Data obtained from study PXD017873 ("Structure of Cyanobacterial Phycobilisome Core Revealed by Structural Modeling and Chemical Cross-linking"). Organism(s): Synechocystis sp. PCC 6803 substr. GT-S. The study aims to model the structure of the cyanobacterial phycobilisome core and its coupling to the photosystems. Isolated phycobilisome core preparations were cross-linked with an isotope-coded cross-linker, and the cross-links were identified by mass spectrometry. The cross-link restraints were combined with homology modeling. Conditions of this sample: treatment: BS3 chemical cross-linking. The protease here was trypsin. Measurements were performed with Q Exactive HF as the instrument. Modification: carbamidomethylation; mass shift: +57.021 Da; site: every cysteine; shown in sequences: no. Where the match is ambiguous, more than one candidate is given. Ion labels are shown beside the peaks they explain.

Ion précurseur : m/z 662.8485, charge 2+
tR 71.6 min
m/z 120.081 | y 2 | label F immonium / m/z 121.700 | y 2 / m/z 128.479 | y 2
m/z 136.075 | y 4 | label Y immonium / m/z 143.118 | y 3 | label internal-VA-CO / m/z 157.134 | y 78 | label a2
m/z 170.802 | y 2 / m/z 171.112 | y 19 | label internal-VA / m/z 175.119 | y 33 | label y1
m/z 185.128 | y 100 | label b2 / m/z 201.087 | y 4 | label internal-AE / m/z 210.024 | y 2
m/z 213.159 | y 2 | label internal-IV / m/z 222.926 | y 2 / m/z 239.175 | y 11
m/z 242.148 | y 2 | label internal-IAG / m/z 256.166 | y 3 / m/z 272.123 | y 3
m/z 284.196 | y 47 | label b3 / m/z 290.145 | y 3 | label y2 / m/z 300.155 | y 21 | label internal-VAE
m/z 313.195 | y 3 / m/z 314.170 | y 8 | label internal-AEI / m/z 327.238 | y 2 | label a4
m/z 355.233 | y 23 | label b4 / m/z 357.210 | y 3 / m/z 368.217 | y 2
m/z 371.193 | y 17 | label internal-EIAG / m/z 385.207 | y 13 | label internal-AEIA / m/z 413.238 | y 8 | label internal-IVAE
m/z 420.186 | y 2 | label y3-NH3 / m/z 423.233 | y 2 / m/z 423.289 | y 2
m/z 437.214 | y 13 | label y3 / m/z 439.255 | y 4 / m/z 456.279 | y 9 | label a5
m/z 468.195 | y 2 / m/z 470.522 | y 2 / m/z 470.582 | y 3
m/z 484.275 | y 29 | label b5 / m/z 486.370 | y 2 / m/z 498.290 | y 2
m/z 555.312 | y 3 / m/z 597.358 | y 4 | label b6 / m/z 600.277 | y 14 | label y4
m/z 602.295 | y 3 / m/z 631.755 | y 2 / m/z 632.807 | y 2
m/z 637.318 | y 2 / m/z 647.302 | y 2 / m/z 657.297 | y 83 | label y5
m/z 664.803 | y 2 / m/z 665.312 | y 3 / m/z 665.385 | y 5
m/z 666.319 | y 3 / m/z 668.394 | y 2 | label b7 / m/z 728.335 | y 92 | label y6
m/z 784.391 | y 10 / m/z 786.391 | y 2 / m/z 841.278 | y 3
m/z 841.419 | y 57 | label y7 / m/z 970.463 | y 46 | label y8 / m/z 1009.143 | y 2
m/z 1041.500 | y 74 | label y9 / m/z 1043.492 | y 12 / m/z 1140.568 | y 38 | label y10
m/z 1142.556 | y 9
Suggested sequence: AIVAEIAGYFDR
Est. probability: 99%
Other contenders: none
Modifications: none; Elemental formula: C61H93N15O18; Monoisotopic mass: 1323.6823 Da; Error: +0.1 ppm; Bonds covered: 10 of 11; Protein's organism: Synechocystis sp.; Observed mass: 1323.682 Da; Specificity: one end was not made by the enzyme; Order not shown by the fragments: A1-I2